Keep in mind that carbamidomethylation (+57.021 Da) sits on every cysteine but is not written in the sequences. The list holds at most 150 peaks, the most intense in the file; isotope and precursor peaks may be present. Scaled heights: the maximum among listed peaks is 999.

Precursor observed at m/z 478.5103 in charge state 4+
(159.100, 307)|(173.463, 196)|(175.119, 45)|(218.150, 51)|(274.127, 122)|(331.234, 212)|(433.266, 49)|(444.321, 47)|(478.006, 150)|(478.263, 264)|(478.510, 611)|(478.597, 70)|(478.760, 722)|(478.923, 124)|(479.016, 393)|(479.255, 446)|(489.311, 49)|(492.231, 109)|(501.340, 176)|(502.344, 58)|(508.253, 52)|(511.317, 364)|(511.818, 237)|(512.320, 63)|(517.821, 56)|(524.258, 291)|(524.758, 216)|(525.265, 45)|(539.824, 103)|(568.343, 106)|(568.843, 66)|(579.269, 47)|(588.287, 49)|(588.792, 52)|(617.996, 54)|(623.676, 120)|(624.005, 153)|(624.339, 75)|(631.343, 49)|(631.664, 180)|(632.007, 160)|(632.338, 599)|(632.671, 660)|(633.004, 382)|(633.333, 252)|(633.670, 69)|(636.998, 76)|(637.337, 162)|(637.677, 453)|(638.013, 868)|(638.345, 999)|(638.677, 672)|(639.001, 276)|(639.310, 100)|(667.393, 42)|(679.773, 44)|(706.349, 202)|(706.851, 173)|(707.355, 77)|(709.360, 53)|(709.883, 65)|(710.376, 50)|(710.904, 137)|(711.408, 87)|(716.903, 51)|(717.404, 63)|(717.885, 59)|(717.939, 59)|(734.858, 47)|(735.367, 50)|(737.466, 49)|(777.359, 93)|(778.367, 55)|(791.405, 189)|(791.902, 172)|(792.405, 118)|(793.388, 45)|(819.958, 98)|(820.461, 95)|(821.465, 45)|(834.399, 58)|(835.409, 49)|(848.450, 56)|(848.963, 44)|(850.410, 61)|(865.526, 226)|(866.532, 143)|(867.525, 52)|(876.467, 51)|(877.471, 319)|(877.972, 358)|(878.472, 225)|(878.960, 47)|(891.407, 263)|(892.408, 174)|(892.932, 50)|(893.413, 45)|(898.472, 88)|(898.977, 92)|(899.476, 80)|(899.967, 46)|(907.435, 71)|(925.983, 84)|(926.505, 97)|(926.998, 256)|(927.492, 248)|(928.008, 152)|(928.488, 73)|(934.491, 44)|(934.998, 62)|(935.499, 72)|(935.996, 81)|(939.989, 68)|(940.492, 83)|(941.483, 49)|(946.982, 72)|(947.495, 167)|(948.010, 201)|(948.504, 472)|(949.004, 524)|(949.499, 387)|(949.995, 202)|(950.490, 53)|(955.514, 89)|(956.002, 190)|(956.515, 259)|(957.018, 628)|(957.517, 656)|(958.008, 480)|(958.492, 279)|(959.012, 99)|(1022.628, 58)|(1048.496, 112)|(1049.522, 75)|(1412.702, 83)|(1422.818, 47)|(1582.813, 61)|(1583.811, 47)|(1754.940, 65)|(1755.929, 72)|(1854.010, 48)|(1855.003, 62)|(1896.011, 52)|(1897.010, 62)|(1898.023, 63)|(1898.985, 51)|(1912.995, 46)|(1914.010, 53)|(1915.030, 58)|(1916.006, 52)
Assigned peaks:
- z1, 159.100
- y1, 175.119
- c2, 218.150
- z2, 274.127
- c3, 331.234
- c8²⁺, 433.266
- c4, 444.321
- precursor⁴⁺, 478.510
- precursor⁴⁺ 13C, 478.760
- precursor⁴⁺ 13C2, 479.016
- z4, 492.231
- c5, 501.340
- c5 13C, 502.344
- y4, 508.253
- c9²⁺, 511.317
- c9²⁺ 13C, 511.818
- c9²⁺ 13C2, 512.320
- z10²⁺, 524.258
- z10²⁺ 13C, 524.758
- c10²⁺, 539.824
- c11²⁺, 568.343
- c11²⁺ 13C, 568.843
- z5, 579.269
- z11²⁺, 588.287
- z11²⁺ 13C, 588.792
- precursor³⁺, 637.677
- precursor³⁺ 13C, 638.013
- precursor³⁺ 13C2, 638.345
- precursor³⁺ 13C3, 638.677
- c13²⁺, 667.393
- z13²⁺, 706.349
- z13²⁺ 13C, 706.851
- z13²⁺ 13C2, 707.355
- c14²⁺, 710.904
- c14²⁺ 13C, 711.408
- z14²⁺, 734.858
- c7, 737.466
- z7, 777.359
- z7 13C, 778.367
- z15²⁺, 791.405
- z15²⁺ 13C, 791.902
- z15²⁺ 13C2, 792.405
- y7, 793.388
- c16²⁺, 819.958
- c16²⁺ 13C, 820.461
- y8, 850.410
- c8, 865.526
- c8 13C, 866.532
- c17²⁺, 877.471
- c17²⁺ 13C, 877.972
- c17²⁺ 13C2, 878.472
- z9, 891.407
- z9 13C, 892.408
- z9 13C2, 893.413
- z17²⁺, 898.472
- z17²⁺ 13C, 898.977
- z17²⁺ 13C2, 899.476
- z13+H, 1412.702
- z15+H, 1582.813
- z15+H 13C, 1583.811
Candidate: VTILGHVQRGGTPSAFDR - very high, 99%
Formula: C83H135N27O25
Theoretical neutral mass: 1910.0122 Da
Mass error: -0.1 ppm
Share of listed intensity explained: 47%
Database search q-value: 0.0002
Taxon: Mus musculus
Order taken from the database: H6-V7, T12-P13, A15-F16

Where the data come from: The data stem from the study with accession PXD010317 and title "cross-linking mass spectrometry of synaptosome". The sample originates from Mus musculus. Sample details: run type: fraction series; strain: C57BL/6; material: hippocampus; extract: synaptosome fraction; treatment: DSSO cross-linking; fraction: SCX fraction 19. Digested with trypsin. Acquisition: ETD on LTQ Orbitrap Elite.